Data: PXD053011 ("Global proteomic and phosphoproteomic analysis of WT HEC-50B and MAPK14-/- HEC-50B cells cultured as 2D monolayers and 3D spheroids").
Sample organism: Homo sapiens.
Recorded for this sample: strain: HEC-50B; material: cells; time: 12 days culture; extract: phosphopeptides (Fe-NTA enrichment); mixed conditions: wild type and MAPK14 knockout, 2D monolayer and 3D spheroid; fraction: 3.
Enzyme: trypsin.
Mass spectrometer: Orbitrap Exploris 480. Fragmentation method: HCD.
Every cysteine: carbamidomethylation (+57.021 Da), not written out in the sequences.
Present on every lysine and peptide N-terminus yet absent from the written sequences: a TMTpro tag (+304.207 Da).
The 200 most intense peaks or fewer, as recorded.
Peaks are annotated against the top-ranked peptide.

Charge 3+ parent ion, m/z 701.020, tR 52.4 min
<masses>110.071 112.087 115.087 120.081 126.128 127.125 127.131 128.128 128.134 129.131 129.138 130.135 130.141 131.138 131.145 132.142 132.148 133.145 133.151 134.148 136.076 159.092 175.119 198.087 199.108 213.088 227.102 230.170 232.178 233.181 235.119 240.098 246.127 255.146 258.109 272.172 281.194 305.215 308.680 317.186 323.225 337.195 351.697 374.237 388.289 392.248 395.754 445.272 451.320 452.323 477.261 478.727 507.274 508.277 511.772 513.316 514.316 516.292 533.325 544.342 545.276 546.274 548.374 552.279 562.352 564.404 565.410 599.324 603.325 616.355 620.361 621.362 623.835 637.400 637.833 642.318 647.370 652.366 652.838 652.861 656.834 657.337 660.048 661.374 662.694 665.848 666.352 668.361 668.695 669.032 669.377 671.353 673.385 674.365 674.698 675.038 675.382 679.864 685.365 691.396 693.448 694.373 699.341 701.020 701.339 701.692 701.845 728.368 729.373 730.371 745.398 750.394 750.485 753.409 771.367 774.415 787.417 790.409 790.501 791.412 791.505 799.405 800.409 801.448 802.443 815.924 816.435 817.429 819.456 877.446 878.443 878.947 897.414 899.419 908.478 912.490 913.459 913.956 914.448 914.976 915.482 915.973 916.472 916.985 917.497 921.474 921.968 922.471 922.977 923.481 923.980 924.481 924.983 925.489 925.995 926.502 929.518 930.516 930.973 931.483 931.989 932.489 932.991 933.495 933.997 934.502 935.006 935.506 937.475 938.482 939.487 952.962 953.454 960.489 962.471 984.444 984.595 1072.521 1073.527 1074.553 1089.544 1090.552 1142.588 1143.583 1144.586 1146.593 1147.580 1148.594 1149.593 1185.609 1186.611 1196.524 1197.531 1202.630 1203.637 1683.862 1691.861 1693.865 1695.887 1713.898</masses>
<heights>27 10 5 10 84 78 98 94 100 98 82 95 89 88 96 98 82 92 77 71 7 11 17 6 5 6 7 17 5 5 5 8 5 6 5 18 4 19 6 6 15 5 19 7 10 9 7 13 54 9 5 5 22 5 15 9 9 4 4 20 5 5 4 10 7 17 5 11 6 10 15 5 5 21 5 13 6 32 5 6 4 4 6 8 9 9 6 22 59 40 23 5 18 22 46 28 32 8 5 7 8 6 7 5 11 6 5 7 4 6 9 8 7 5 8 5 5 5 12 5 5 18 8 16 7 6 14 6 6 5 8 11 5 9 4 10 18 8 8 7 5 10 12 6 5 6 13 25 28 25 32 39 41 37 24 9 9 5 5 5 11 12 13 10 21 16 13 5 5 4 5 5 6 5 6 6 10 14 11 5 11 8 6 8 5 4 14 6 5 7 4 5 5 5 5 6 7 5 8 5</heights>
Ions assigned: 175.119 y1 +R, 272.172 y2 +P, 616.355 y5 +STR, 308.680 y5++, 745.398 y6 +E, 816.435 y7 +A, 929.518 y8 +L, 1089.544 y9 +C, 545.276 y9++, 1202.630 y10 +L, 665.848 y11++ +Q, 730.371 y12++ +E, 642.318 b3 +S(ph)AV, 771.367 b4 +E, 899.419 b5 +Q, 255.146 y2-NH3, 599.324 y5-NH3, 728.368 y6-NH3, 799.405 y7-NH3, 912.490 y8-NH3, 1072.521 y9-NH3, 1185.609 y10-NH3, 657.337 y11-NH3++, 445.272 b2-H3PO4, 544.342 b3-H3PO4, 673.385 b4-H3PO4, 801.448 b5-H3PO4, 1074.553 b7-H3PO4, 914.976 b14-H3PO4++, 668.361 prec-H3PO4+++, 701.020 prec+++, 112.087 imm. R-NH3, 305.215 whole tag, 126.128 tag reporter, 127.125 tag reporter, 127.131 tag reporter, 128.128 tag reporter, 128.134 tag reporter, 129.131 tag reporter, 129.138 tag reporter, 130.135 tag reporter, 130.141 tag reporter, 131.138 tag reporter, 131.145 tag reporter, 132.142 tag reporter, 132.148 tag reporter, 133.145 tag reporter, 133.151 tag reporter, 134.148 tag reporter, 666.352 y11++ isotope, 729.373 y6-NH3 isotope, 800.409 y7-NH3 isotope, 915.482 b14-H3PO4++ isotope, 930.516 y8 isotope, 1073.527 y9-NH3 isotope, 1090.552 y9 isotope, 1186.611 y10-NH3 isotope, 1203.637 y10 isotope
Top candidate: S(ph)AVEQLCLAESTRPR
Reliability: 99%
Alternatives: none
Modified residues: phosphorylation on S1 | Molecular formula: C78[13C]7H147N24[15N]2O31PS | Monoisotopic mass: 2100.0359 Da | Share of listed intensity explained: 54% | Cleavages seen: 10 of 14 | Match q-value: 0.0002 | Neutral mass: 2100.038 Da | Residues whose order the peaks leave open: S1-V3, S11-R13